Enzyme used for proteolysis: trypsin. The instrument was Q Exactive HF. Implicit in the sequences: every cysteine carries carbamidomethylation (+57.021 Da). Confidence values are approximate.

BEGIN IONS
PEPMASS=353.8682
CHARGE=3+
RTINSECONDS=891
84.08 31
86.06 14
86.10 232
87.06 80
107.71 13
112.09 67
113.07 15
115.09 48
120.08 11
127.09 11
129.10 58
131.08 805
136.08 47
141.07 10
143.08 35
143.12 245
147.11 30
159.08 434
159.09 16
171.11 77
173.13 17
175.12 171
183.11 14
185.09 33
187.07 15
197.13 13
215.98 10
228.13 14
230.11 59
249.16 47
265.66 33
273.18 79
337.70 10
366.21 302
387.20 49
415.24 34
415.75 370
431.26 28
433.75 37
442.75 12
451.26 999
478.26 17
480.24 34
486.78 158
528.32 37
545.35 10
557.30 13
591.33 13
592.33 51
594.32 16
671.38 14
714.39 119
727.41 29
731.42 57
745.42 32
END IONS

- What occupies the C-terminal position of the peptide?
  Arginine, i.e. R.

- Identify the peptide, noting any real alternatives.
  SAAVGEITRR
Estimated probability: 0.99

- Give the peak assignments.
  imm(L/I) = 86.10 | imm(R-NH3) = 112.09 | int AA-CO = 115.09 | a2 = 131.08 | b2-H2O = 141.07 | int AA = 143.08 | int AV-CO = 143.12 | b2 = 159.08 | int AV = 171.11 | y1 = 175.12 | int GE = 187.07 | int AVG = 228.13 | b3 = 230.11 | y4 2+ = 273.18 | y5 2+ = 337.70 | y6 2+ = 366.21 | y3-NH3 = 415.24 | y7 2+ = 415.75 | y8-NH3 2+ = 442.75 | y8 2+ = 451.26 | y9 2+ = 486.78 | y4-NH3 = 528.32 | y4 = 545.35 | y6-NH3 = 714.39 | y6 = 731.42

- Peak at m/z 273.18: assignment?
  m/z 273.18 is labelled y4 2+, which refers to the last 4 residues (ITRR), charge 2+.

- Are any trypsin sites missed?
  Missed sites: 1, after R9.

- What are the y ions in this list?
  y1, y4, y5, y6, y7, y8 and y9.